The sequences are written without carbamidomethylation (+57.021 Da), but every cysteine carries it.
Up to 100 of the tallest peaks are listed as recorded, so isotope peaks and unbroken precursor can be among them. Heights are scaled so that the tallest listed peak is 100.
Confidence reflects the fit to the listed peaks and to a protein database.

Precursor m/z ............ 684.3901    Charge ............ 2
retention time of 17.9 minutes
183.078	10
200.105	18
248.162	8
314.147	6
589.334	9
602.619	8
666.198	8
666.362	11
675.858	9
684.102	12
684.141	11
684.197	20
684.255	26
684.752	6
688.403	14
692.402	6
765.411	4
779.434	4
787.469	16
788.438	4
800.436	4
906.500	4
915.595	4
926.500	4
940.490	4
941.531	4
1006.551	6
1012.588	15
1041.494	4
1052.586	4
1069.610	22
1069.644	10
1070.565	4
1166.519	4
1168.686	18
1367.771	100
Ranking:
* AQVGPQVVNINTK (very strong)
Mods: none
Cleavages seen: 7 of 12
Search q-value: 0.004
Cleavage: one end was not made by the enzyme
Residues whose order the peaks leave open: A1-Q2, P5-Q6, N9-N11, T12-K13
Peak assignments:
183.078 b2-NH3
200.105 b2
248.162 y2
589.334 y5
688.403 y6
779.434 b8
787.469 y7
1012.588 y9
1052.586 y10-NH3
1069.610 y10
1168.686 y11
1367.771 p

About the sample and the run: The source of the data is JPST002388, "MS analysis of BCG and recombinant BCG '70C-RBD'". Sample conditions: organism: Mycobacterium bovis BCG; medium: Sauton medium; extract: SDS-PAGE gel band, in-gel trypsin digest. Enzyme: trypsin. Spectra from TripleTOF 5600.